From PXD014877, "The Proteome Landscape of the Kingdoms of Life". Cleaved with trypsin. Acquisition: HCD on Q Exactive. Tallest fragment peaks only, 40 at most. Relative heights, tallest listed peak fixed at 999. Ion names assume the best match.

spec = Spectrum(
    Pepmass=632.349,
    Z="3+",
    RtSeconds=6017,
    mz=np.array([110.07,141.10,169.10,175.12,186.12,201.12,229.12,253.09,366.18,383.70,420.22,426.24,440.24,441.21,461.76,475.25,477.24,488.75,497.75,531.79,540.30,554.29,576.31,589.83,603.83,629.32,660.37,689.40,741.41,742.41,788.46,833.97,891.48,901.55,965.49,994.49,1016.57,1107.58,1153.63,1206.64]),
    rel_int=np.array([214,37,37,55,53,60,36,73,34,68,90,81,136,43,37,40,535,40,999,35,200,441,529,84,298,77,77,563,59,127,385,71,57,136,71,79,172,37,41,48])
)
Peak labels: y1 = 175.12 | y4 = 420.22 | y5 = 477.24 | y6 = 576.31 | y7 = 689.40 | y8 = 788.46 | y9 = 901.55 | y10 = 1016.57 | y11 = 1153.63 | y14^2+ = 741.41 | y15^2+ = 833.97 | y16^2+ = 891.48 | b2 = 229.12 | b5 = 629.32 | b6 = 742.41 | b7^2+ = 440.24 | b8 = 994.49 | b8^2+ = 497.75 | b9 = 1107.58 | b9^2+ = 554.29 | b10 = 1206.64 | b10^2+ = 603.83 | b11^2+ = 660.37 | b8-H2O^2+ = 488.75 | a2 = 201.12 | internal HD = 253.09 | internal IHD = 366.18 | immonium H = 110.07
Potential peptides:
- LDK[+57.0215]SQIHDIVLVGGSTR: 90%
Chemical formula: C81H139N25O27
Theoretical neutral mass: 1894.0272 Da
Intensity explained: 87%
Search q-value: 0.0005
Neutral mass: 1894.025 Da
Order taken from the database: S4-Q5, G14-T16